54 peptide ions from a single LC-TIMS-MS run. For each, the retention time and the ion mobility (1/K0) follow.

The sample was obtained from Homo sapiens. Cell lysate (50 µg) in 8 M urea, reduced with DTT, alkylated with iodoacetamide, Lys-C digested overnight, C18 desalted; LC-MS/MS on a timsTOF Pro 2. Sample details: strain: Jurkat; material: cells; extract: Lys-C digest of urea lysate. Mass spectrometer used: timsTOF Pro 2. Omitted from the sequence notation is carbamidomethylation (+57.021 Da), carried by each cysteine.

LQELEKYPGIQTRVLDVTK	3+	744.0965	31.8	0.988
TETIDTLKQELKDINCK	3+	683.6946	33.4	0.932
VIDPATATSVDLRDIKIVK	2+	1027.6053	35.4	1.258
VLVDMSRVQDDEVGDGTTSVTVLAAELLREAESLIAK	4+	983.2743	56.7	1.205
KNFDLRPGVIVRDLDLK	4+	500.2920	35.1	0.831
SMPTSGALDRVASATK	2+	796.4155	26.6	1.083
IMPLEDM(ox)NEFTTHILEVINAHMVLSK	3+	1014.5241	54.3	1.207
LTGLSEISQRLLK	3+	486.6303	36.4	0.769
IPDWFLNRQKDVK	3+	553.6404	30.5	0.806
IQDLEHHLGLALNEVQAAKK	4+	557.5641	31.9	0.879
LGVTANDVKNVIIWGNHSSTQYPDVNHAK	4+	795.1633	34.5	0.980
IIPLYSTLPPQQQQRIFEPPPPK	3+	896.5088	38.0	1.023
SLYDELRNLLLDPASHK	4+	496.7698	48.0	0.782
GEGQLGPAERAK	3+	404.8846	15.7	0.729
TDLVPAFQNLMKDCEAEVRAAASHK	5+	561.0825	41.2	0.831
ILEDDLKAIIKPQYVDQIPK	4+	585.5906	38.8	0.944
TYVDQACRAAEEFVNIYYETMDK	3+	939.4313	52.2	1.112
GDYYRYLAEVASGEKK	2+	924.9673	32.1	1.154
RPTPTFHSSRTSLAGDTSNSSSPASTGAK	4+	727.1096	19.4	0.971
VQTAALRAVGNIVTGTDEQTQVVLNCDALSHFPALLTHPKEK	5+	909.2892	43.9	1.114
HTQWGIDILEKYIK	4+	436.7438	41.2	0.803
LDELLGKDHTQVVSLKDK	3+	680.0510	26.3	0.950
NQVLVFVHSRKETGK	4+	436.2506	21.5	0.748
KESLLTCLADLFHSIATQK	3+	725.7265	52.9	0.951
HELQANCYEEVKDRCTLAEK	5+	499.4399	22.3	0.841
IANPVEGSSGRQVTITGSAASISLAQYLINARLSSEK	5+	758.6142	43.1	1.029
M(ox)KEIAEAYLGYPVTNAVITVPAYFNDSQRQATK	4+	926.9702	41.7	1.142
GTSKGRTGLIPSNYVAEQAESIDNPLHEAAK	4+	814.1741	32.7	1.061
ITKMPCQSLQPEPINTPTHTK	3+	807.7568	25.2	0.962
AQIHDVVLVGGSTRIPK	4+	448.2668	27.5	0.814
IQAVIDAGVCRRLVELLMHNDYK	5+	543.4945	43.6	0.858
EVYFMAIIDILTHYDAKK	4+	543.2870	54.4	0.799
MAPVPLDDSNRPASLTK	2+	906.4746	27.4	1.140
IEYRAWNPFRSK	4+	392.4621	30.2	0.728
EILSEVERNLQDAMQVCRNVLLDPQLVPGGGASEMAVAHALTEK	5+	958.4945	51.3	1.152
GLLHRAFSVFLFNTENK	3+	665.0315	39.5	0.931
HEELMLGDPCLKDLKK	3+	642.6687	28.0	0.880
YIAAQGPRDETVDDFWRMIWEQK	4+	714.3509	46.3	0.952
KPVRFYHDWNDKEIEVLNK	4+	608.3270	28.0	0.876
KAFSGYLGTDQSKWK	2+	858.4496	25.9	1.086
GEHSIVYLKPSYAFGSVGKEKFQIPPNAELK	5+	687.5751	34.5	0.996
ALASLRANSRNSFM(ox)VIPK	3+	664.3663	18.7	0.930
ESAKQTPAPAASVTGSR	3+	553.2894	24.4	0.846
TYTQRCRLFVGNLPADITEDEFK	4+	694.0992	36.9	0.973
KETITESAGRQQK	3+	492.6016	12.4	0.796
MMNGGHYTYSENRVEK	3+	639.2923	19.1	0.903
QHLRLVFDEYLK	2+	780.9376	33.6	1.066
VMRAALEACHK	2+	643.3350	16.7	0.956
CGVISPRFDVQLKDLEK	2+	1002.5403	34.2	1.182
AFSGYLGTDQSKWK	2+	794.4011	29.0	1.084
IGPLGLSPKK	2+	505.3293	25.2	0.875
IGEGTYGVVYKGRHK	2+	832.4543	19.3	1.143
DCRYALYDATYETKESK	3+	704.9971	26.2	0.954
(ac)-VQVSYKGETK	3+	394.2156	16.9	0.714